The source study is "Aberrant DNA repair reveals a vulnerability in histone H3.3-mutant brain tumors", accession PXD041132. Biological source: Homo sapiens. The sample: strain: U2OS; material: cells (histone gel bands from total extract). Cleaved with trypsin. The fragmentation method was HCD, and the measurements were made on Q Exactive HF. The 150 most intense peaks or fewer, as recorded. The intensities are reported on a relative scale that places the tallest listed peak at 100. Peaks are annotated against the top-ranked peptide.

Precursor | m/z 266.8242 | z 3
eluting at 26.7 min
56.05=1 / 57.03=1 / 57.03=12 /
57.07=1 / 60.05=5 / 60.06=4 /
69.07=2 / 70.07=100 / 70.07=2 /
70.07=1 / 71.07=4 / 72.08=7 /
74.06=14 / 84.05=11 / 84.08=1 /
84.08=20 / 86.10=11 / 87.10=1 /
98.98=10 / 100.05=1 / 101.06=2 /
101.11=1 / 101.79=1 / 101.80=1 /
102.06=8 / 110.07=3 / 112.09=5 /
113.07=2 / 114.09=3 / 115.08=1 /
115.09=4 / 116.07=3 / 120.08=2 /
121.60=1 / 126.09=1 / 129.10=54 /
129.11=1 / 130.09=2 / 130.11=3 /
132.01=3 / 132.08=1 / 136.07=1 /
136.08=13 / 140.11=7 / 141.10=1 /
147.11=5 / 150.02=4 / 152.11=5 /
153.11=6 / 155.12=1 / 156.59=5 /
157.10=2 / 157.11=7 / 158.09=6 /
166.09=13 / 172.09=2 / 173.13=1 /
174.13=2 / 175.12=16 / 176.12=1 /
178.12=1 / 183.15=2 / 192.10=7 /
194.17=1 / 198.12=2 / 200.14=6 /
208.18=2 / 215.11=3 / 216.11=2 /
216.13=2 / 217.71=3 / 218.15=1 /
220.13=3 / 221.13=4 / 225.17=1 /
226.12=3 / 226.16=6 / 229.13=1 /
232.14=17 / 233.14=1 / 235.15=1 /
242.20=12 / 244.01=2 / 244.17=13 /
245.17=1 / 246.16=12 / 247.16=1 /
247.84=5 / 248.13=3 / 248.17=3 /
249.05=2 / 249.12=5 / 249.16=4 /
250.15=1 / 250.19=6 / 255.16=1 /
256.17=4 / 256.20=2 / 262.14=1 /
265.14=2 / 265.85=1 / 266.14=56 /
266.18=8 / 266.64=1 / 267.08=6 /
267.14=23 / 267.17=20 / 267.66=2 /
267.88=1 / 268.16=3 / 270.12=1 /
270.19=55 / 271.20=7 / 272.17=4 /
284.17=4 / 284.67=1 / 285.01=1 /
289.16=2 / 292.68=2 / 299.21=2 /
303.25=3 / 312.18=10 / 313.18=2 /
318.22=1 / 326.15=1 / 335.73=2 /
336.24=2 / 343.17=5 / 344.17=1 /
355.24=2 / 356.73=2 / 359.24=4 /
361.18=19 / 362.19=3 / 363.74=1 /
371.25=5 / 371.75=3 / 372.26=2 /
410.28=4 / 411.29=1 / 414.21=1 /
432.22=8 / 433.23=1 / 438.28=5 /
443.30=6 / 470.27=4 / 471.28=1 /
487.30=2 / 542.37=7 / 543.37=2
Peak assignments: 70.07 P immonium, 270.19 b2, 361.18 y3, 232.14 y2, 175.12 y1, 242.20 a2, 86.10 L/I immonium, 84.05 E-H2O immonium, 102.06 E immonium, 432.22 y4, 157.11 y1-H2O, 271.20 b2 isotope, 158.09 y1-NH3, 343.17 y3-H2O, 112.09 R-NH3 immonium, 438.28 b4, 71.07 P immonium isotope, 284.17 b5++, 215.11 y2-NH3, 362.19 y3 isotope, 265.14 y5++, 172.09 y3-H2O++, 233.14 y2 isotope, 414.21 y4-H2O, 284.67 b5++ isotope, 176.12 y1 isotope, 129.11 a1, 433.23 y4 isotope, 87.10 L/I immonium isotope
Putative peptide: RIPAEGR, 99%
Molecular formula: C33H59N13O10 | Theoretical neutral mass: 797.4508 Da | Protein: Glyoxylate reductase/hydroxypyruvate reductase (GRHPR, Q9UBQ7) | Location: 14-20